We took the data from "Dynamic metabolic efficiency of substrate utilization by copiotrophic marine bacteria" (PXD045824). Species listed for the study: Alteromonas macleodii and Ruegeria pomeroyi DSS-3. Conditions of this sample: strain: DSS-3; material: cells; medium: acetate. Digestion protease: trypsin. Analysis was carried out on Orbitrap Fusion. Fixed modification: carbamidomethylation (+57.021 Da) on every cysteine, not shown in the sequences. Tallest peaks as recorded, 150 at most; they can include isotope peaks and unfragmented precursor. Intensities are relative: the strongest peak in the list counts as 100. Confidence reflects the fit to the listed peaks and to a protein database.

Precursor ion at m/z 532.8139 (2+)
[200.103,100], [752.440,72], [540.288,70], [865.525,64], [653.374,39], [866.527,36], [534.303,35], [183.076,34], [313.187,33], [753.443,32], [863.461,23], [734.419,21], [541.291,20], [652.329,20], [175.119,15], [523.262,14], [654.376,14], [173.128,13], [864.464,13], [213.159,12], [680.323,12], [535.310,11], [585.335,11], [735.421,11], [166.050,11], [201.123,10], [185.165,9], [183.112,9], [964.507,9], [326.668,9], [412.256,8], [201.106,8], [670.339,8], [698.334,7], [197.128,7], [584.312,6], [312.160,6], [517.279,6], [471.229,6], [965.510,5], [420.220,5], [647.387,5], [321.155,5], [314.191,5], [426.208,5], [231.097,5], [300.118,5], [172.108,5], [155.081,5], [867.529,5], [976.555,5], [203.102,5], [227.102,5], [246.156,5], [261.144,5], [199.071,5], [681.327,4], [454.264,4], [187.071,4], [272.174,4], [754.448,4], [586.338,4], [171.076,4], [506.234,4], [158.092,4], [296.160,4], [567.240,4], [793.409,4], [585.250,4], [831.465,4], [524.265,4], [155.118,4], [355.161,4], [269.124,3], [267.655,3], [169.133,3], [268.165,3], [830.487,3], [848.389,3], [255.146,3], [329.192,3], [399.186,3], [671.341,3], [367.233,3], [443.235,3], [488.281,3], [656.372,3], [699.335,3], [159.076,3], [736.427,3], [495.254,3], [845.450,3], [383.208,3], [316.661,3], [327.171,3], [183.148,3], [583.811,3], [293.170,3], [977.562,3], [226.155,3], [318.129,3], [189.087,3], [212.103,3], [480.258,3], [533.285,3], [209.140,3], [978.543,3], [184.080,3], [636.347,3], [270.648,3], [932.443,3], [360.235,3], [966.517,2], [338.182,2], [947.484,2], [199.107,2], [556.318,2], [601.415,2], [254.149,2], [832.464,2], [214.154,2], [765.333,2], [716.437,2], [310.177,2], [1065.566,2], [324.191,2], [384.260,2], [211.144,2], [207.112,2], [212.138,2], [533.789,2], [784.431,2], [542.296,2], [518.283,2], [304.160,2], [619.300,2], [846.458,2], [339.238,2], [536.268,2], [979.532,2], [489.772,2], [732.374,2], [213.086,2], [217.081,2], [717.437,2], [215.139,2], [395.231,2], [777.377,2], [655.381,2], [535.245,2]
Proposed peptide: AQIVIPNGPR, 0.99
Modifications: none
Chemical formula: C47H81N15O13
Monoisotopic mass: 1063.6138 Da
Bond coverage: 8 of 9
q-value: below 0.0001
Protein match: Energy-dependent translational throttle protein EttA (ettA, Q5LW96)
Residues: 305-314
Neutral mass: 1063.613 Da
Order not shown by the fragments: A1-Q2
Marked peaks: 175.119 y(1), 272.174 y(2), 329.192 y(3), 443.235 y(4), 540.288 y(5), 270.648 y(5)++, 653.374 y(6), 752.440 y(7), 865.525 y(8), 200.103 b(2), 313.187 b(3), 412.256 b(4), 158.092 y(1)-NH3, 255.146 y(2)-NH3, 426.208 y(4)-NH3, 523.262 y(5)-NH3, 636.347 y(6)-NH3, 976.555 y(9)-NH3, 183.076 b(2)-NH3, 296.160 b(3)-NH3, 395.231 b(4)-NH3, 172.108 a(2), 384.260 a(4), 155.081 int(GP), 183.148 int(IP-CO), 185.165 int(IV-CO), 211.144 int(IP), 212.103 int(PN), 213.159 int(IV), 269.124 int(PNG), 184.080 b(2)-NH3 iso1, 201.106 b(2) iso1, 314.191 b(3) iso1, 524.265 y(5)-NH3 iso1, 541.291 y(5) iso1, 542.296 y(5) iso2, 654.376 y(6) iso1, 655.381 y(6) iso2, 753.443 y(7) iso1, 754.448 y(7) iso2, 866.527 y(8) iso1, 867.529 y(8) iso2, 977.562 y(9)-NH3 iso1
Likely co-fragmented peptide: ADAGITSFDDLKGKR, 3+, precursor 531.95. Ions: 187.071 b(2), 360.235 y(3), 601.415 y(5), 716.437 y(6), 831.465 y(7), 978.543 y(8), 1065.566 y(9)